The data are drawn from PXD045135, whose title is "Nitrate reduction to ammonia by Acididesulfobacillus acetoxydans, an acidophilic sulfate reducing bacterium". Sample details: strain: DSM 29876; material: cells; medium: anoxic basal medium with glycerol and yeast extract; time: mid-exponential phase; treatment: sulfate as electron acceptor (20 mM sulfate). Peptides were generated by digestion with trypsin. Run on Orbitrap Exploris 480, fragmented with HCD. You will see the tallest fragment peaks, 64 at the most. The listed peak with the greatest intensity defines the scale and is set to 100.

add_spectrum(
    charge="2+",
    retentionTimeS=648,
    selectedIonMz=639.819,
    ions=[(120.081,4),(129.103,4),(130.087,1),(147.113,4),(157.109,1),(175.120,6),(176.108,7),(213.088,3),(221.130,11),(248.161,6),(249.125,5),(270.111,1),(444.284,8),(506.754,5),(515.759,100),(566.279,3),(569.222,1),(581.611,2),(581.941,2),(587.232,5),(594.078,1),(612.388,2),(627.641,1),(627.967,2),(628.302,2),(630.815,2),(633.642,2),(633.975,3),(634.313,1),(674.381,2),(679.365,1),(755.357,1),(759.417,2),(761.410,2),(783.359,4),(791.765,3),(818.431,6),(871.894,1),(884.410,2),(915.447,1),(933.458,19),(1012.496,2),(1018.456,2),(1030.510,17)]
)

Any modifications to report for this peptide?
Yes, record deamidation on N4.

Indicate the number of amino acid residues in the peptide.
Length: 12 residues.

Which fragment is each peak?
120.081 = F immonium, 129.103 = y1-H2O+, 130.087 = y1-NH3+, 147.113 = y1+, 213.088 = int PN(deam), 221.130 = a2+, 248.161 = y2+, 249.125 = b2+, 270.111 = int PN(deam)G, 444.284 = y4+, 506.754 = y10-H2O++, 515.759 = y10++, 566.279 = y11++, 587.232 = int PN(deam)GSTE, 630.815 = parent-H2O++, 674.381 = y6+, 761.410 = y7+, 818.431 = y8+, 915.447 = y9-H2O+, 933.458 = y9+, 1012.496 = y10-H2O+, 1030.510 = y10+

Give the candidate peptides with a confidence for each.
FTPN(deam)GSTEPVTK
Estimated probability: 0.99

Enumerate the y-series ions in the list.
y1, y2, y4, y6, y7, y8, y9, y10 and y11.

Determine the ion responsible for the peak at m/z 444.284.
That peak, m/z 444.284, is y4+: the last 4 residues (PVTK), charge 1+.